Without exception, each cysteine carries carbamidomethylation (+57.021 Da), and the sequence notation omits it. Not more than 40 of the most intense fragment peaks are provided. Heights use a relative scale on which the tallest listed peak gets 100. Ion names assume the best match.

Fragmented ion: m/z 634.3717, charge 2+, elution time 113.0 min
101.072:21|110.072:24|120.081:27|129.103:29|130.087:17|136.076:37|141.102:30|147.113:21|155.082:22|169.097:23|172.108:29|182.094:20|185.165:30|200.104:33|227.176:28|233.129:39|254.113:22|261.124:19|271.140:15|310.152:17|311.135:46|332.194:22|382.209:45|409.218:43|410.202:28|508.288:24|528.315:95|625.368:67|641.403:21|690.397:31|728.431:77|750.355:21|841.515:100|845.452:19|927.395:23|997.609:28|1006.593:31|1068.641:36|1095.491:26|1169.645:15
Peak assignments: 147.113 y1 | 332.194 y4 | 528.315 y6 | 641.403 y7 | 728.431 y8 | 841.515 y9 | 997.609 y11 | 1068.641 y12 | 200.104 b2 | 271.140 b3 | 129.103 y1-H2O | 130.087 y1-NH3 | 182.094 b2-H2O | 254.113 b3-NH3 | 310.152 b4-H2O | 311.135 b4-NH3 | 409.218 b5-H2O | 410.202 b5-NH3 | 101.072 a1 | 172.108 a2 | 625.368 p-H2O^2 | 382.209 int. PVGGA
Proposed peptide: QAAGVISLPVGGAK (very strong, 99%)
Modified residues: none; Calculated monoisotopic mass: 1266.7296 Da; Precursor mass error: -0.6 ppm; Backbone bonds with an ion: 8 of 13; Neutral mass: 1266.729 Da; Order not shown by the fragments: Q1-A2, G4-V5, P9-V10, G11-A13

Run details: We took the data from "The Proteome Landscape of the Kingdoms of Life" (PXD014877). Experimental condition: organism: Gallus gallus; fraction: high-pH fraction 7. Proteins were subjected to digestion with trypsin. Spectra from Q Exactive, fragmentation method HCD.